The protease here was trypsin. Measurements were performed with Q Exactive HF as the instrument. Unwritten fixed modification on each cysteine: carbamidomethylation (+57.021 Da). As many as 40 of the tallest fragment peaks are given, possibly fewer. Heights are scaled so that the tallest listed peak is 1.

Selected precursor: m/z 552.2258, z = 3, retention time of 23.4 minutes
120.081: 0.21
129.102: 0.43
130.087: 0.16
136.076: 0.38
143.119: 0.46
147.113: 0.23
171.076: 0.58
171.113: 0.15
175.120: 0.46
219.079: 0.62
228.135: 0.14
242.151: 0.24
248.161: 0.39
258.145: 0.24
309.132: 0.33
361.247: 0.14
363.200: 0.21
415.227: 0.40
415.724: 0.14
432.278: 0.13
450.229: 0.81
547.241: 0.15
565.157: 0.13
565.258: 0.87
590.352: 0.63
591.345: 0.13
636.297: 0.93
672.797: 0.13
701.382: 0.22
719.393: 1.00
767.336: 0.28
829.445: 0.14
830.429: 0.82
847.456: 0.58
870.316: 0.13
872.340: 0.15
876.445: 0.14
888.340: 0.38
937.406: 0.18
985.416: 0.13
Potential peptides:
1) DM(ox)GNHVSMMADSTSR, 80%
2) DMGNHVSM(ox)MADSTSR, 20%
Positional isomers that this scan does not fully resolve.
Observed mass: 1653.656 Da
Fragment assignments (best match): y1 175.120; int. GNH 309.132; y3 363.200; y4 450.229; y5-H2O 547.241; y5 565.258; y6 636.297; y7 767.336; b8-H2O 870.316; b8 888.340; y9 985.416